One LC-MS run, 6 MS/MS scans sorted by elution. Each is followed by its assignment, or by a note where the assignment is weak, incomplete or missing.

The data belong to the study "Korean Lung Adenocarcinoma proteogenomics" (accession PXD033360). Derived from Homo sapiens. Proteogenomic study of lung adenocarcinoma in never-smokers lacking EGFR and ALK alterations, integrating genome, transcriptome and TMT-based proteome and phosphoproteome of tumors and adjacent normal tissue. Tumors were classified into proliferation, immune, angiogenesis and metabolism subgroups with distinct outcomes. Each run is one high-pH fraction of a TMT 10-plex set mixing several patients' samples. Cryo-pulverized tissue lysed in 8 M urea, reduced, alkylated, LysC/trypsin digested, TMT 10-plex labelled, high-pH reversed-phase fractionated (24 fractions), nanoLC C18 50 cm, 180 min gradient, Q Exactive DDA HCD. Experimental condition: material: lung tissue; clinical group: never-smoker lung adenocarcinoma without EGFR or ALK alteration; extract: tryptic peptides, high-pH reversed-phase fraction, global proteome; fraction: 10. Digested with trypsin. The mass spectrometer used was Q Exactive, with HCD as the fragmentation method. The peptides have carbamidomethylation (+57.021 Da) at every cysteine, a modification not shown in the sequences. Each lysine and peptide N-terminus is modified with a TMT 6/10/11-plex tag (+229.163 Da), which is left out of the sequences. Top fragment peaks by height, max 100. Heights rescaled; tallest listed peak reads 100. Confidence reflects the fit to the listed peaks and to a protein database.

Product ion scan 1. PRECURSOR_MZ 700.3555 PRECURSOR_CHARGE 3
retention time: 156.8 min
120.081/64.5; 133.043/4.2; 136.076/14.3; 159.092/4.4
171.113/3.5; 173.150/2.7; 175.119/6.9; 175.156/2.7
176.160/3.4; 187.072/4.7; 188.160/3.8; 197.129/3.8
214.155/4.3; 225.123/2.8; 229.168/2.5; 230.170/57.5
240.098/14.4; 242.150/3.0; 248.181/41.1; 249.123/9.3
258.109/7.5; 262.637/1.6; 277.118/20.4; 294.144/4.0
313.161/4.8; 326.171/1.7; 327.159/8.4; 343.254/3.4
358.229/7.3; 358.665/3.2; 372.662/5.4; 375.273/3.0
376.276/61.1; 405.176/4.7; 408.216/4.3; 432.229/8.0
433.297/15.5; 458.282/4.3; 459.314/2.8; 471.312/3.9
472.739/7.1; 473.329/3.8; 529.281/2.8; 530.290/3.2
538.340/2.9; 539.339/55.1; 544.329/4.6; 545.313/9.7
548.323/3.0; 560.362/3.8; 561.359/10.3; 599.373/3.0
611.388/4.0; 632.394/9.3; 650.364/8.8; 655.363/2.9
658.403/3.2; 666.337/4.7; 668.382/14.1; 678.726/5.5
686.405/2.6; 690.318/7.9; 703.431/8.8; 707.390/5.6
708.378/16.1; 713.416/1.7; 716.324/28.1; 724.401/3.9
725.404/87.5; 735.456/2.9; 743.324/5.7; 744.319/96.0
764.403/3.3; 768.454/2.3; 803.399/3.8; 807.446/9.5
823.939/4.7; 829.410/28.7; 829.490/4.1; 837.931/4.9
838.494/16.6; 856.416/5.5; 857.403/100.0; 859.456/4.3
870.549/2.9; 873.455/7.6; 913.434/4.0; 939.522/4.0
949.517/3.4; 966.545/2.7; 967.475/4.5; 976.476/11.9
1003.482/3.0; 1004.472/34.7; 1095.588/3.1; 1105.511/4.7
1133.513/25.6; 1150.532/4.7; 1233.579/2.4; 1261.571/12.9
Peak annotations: 376.276 y1 +K | 539.339 y2 +Y | 668.382 y3 +E | 725.404 y4 +G | 838.494 y5 +L | 966.545 y6 +Q | 1095.588 y7 +E | 358.229 b1 +Q | 744.319 b4 +N[Ammonia-loss]CE | 857.403 b5 +L | 1004.472 b6 +F | 1133.513 b7 +E | 1261.571 b8 +Q | 707.390 y4-H2O | 708.378 y4-NH3 | 949.517 y6-NH3 | 716.324 a4 | 829.410 a5 | 976.476 a6 | 1233.579 a8 | 171.113 int(LG) | 187.072 int(GE) | 214.155 int(QL-CO) | 240.098 int(EQ-H2O) | 242.150 int(QL) | 249.123 int(FE-CO) | 258.109 int(EQ) | 277.118 int(FE) | 405.176 int(FEQ) | 120.081 immonium F | 133.043 immonium C(cam) | 136.076 immonium Y | 230.170 whole tag
Possible peptides:
1. QN[Ammonia-loss]CELFEQLGEYK (prob. 70%)
Neutral mass: 2098.045 Da

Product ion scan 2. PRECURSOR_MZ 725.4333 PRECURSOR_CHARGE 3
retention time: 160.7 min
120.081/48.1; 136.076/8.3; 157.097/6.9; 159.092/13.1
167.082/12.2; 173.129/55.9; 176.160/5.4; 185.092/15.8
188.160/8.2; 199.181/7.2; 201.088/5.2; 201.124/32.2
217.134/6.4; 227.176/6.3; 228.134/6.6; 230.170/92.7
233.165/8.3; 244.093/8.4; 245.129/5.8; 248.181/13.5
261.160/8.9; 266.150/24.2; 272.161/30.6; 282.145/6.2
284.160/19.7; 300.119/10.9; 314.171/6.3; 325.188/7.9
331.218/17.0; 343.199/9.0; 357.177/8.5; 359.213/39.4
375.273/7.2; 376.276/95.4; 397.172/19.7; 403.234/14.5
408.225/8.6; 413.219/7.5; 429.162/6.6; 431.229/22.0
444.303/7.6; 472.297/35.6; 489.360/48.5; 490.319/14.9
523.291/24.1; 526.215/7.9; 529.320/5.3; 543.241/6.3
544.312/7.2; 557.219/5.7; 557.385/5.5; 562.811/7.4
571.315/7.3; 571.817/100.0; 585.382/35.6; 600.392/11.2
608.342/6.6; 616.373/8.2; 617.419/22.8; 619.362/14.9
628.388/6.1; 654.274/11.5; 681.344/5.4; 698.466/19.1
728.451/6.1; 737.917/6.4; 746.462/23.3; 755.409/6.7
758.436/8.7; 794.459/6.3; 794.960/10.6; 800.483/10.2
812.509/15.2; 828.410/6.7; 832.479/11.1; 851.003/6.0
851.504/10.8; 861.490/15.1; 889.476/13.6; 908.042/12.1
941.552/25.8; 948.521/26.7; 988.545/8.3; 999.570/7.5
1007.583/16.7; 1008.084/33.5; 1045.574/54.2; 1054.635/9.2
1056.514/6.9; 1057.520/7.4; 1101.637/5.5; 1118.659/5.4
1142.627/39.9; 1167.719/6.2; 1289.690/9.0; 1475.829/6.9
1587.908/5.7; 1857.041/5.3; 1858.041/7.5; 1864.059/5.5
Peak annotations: 376.276 y1 +K | 490.319 y2 +N | 619.362 y3 +E | 1118.659 y7 | 616.373 y8 2+ +I | 737.917 y10 2+ +NE | 1587.908 y11 +I | 794.459 y11 2+ | 851.003 y12 2+ +I | 359.213 b1 +E | 472.297 b2 +L | 585.382 b3 +I | 698.466 b4 +I | 812.509 b5 +N | 941.552 b6 +E | 1054.635 b7 +I | 1167.719 b8 +L | 758.436 y4-NH3 | 889.476 y5-NH3 | 988.545 y6-NH3 | 1101.637 y7-NH3 | 331.218 a1 | 444.303 a2 | 557.385 a3 | 357.177 int(INE) | 230.170 whole tag | 794.960 y11 2+ iso1 | 851.504 y12 2+ iso1
Possible peptides:
1. ELIINEILVMRENK selected as M+2 (prob. 99%)
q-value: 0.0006
Neutral mass: 2173.278 Da (M+2 peak)

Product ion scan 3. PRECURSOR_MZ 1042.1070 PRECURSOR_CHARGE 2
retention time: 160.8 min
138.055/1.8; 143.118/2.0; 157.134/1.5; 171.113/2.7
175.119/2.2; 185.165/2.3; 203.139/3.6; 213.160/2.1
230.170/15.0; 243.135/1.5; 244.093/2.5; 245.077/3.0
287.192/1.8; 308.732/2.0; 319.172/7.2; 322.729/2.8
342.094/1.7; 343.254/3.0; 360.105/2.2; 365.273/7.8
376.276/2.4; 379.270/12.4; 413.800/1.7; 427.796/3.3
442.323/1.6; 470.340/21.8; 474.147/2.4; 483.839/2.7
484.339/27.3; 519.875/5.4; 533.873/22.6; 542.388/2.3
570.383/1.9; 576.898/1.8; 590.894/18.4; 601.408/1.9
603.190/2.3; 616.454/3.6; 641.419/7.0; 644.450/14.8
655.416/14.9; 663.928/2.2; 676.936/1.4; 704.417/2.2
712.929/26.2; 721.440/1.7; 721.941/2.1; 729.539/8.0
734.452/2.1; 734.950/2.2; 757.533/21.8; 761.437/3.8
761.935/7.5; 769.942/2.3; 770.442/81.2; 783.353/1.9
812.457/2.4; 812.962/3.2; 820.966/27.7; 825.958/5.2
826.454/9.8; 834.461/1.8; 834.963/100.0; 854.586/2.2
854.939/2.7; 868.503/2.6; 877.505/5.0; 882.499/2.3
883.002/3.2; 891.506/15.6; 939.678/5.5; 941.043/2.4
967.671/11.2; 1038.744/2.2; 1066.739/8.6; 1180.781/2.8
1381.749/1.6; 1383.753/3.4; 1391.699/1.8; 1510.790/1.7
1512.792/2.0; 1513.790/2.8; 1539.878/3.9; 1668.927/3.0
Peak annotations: 203.139 y2 +AI | 287.192 b1 +G | 644.450 b2 +K | 757.533 b3 +L | 854.586 b4 +P | 967.671 b5 +I | 1066.739 b6 +V | 1180.781 b7 +N | 590.894 b7 2+ | 655.416 b8 2+ +E | 712.929 b9 2+ +D | 1539.878 b10 +D | 770.442 b10 2+ | 1668.927 b11 +E | 834.963 b11 2+ | 891.506 b12 2+ +L | 941.043 b13 2+ +V | 704.417 b9-NH3 2+ | 761.437 b10-H2O 2+ | 761.935 b10-NH3 2+ | 825.958 b11-H2O 2+ | 826.454 b11-NH3 2+ | 882.499 b12-H2O 2+ | 616.454 a2 | 729.539 a3 | 939.678 a5 | 1038.744 a6 | 143.118 int(VA-CO) | 171.113 int(VA) | 185.165 int(IV-CO) | 213.160 int(IV) | 243.135 int(EL) | 244.093 int(NE) | 245.077 int(ED) | 342.094 int(EDD-H2O) | 360.105 int(EDD) | 474.147 int(NEDD) | 230.170 whole tag | 883.002 b12-H2O 2+ iso1
Possible peptides:
1. GKLPIVNEDDELVAI (prob. 99%)
Error: +0.8 ppm
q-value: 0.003
Neutral mass: 2082.199 Da

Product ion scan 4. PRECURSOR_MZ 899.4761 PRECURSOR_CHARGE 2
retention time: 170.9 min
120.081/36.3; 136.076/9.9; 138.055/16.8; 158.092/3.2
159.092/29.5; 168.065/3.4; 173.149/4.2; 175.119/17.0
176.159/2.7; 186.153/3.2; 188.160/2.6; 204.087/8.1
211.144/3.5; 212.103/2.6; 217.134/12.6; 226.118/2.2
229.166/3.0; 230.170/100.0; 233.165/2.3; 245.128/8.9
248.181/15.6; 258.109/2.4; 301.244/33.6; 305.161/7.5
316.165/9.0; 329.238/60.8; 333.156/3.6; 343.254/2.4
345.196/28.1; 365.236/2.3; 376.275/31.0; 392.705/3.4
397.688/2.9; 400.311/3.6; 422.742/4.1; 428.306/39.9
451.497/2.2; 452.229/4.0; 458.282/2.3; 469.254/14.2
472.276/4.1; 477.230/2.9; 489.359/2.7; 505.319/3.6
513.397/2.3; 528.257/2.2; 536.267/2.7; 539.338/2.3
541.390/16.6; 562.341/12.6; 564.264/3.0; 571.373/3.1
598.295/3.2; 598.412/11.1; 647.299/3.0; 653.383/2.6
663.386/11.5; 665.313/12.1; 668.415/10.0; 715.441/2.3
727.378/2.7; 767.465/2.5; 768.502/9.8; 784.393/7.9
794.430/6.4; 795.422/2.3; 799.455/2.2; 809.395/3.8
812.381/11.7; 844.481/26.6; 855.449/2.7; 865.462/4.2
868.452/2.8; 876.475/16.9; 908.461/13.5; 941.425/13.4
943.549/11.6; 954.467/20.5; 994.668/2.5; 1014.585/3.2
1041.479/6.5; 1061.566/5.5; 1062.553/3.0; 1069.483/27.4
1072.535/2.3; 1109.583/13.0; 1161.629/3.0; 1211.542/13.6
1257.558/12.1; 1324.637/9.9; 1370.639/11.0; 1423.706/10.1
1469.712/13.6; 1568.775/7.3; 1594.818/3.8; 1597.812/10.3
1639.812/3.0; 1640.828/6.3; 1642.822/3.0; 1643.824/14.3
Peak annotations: 175.119 y1 +R | 469.254 y3 +FF | 598.295 y4 +E | 954.467 y8 | 1257.558 y11 +GMD | 1370.639 y12 +I | 1469.712 y13 +V | 329.238 b1 +V | 428.306 b2 +V | 541.390 b3 +I | 598.412 b4 +G | 844.481 b6 +MD | 943.549 b7 +V | 1014.585 b8 +A | 158.092 y1-NH3 | 305.161 y2-NH3 | 452.229 y3-NH3 | 301.244 a1 | 400.311 a2 | 513.397 a3 | 258.109 int(AAS[Formyl]) | 120.081 immonium F | 230.170 whole tag
Possible peptides:
1. VVIGMDVAAS[Formyl]EFFR (prob. 85%)
Error: +2.4 ppm
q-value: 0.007
Neutral mass: 1796.938 Da

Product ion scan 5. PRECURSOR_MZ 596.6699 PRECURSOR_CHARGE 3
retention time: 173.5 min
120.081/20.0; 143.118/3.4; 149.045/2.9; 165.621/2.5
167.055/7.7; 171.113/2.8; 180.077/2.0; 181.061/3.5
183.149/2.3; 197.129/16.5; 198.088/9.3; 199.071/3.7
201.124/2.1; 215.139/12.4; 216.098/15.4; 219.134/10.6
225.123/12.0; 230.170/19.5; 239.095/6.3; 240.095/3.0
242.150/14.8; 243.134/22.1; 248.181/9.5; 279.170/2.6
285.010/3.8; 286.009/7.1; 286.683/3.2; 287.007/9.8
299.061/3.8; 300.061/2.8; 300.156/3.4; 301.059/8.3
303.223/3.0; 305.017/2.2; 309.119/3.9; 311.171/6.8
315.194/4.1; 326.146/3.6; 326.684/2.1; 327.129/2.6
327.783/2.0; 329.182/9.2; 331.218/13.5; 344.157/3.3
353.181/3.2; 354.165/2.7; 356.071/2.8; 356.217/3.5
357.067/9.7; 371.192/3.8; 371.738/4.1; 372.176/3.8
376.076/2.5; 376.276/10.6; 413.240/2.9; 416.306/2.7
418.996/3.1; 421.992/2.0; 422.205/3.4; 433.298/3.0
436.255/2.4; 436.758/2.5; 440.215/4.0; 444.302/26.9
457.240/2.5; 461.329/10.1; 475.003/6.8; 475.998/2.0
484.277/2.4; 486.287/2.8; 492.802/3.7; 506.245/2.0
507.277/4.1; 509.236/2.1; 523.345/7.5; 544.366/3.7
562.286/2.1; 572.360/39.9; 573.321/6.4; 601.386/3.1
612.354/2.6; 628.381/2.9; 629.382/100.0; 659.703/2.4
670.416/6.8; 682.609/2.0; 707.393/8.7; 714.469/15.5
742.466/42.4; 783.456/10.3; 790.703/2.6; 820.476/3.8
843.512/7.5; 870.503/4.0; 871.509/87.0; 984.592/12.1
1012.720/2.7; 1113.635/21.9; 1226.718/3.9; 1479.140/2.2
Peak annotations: 219.134 y2 +LS | 562.286 y5 +QSQ | 331.218 b1 +T | 444.302 b2 +L | 572.360 b3 +Q | 629.382 b4 +G | 742.466 b5 +L | 871.509 b6 +E | 984.592 b7 +I | 1113.635 b8 +E | 1226.718 b9 +L | 201.124 y2-H2O | 329.182 y3-H2O | 612.354 b4-NH3 | 303.223 a1 | 416.306 a2 | 544.366 a3 | 601.386 a4 | 714.469 a5 | 843.512 a6 | 143.118 int(GL-CO) | 171.113 int(GL) | 198.088 int(QS-H2O) | 215.139 int(LE-CO) | 216.098 int(QS) | 225.123 int(LE-H2O) | 242.150 int(LQ) | 243.134 int(LE) | 300.156 int(GLE) | 326.146 int(QSQ-H2O) | 344.157 int(QSQ) | 353.181 int(ELQ-H2O) | 354.165 int(EIE-H2O) | 356.217 int(LEI) | 371.192 int(ELQ) | 372.176 int(EIE) | 413.240 int(GLEI) | 457.240 int(LQSQ) | 484.277 int(IELQ) | 230.170 whole tag
Possible peptides:
1. TLQGLEIELQSQLS (prob. 65%)
2. TIQGLEIELQSQLS (prob. 30%)
These differ only by I and L, which have the same mass.
Neutral mass: 1786.988 Da

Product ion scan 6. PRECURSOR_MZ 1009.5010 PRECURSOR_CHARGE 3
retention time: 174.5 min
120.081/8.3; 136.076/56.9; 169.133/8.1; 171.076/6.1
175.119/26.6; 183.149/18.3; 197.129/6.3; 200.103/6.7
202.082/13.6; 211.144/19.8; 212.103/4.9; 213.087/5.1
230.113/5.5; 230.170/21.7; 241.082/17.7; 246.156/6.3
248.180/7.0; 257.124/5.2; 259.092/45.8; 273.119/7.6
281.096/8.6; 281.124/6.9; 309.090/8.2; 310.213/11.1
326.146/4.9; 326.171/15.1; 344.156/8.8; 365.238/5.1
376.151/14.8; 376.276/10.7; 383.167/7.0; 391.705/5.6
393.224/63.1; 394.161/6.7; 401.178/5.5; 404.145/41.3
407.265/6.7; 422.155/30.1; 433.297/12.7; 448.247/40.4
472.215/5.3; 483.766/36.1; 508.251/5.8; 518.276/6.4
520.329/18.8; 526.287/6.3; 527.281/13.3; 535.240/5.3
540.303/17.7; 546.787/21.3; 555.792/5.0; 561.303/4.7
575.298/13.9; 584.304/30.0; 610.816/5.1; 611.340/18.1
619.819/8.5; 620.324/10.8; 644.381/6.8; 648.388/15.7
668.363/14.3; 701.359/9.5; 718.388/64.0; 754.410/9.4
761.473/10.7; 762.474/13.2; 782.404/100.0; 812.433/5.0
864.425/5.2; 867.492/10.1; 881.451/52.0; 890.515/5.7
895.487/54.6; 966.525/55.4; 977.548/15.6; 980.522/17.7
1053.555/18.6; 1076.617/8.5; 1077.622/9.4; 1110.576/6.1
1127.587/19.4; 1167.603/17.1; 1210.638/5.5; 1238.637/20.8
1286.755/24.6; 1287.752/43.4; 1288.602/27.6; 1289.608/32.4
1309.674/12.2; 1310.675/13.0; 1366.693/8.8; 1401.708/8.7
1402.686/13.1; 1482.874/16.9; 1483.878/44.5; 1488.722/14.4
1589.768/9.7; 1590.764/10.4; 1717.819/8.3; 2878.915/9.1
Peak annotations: -
Possible peptides: unassigned
Neutral mass: 3025.481 Da